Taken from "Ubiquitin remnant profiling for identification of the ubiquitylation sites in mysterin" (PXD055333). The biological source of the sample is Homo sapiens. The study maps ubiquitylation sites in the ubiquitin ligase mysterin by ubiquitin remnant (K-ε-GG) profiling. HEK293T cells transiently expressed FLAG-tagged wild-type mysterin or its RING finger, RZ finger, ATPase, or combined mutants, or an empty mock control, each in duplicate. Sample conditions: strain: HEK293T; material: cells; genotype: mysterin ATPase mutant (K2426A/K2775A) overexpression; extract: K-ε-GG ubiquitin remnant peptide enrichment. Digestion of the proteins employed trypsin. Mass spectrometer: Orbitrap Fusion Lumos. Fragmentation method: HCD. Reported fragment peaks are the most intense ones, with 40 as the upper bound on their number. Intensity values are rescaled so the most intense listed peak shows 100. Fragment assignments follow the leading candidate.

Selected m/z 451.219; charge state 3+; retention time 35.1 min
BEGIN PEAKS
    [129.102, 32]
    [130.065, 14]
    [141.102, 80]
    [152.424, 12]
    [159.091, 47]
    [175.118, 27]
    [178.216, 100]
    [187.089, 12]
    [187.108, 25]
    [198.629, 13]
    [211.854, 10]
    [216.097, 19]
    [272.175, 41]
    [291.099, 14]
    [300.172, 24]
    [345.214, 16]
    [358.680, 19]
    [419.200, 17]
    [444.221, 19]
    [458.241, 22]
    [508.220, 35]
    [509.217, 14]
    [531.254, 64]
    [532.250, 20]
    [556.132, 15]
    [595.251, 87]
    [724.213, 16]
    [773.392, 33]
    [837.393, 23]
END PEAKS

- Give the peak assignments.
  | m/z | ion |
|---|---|
| 595.25 | y5 |
| 531.25 | y5-CH4SO |
| 159.09 | immonium W |
| 272.18 | a2 |
| 508.22 | y4 |
| 773.39 | y6-CH4SO |
| 175.12 | y1 |
| 300.17 | b2 |
| 837.39 | y6 |
| 458.24 | internal SQK(gg) |
| 444.22 | y4-CH4SO |
| 419.20 | y6++ |

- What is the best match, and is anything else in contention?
  IWSQK(gg)SGM(ox)ER
P(correct): 99%
Competing matches: none

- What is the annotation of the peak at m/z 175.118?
  You are looking at y1 at m/z 175.118, which corresponds to the last residue (R), charge 1+.

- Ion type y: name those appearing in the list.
  y1, y4, y5 and y6.

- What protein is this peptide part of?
  4-trimethylaminobutyraldehyde dehydrogenase (ALDH9A1, P49189), residues 64 to 73.

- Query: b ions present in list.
  b2.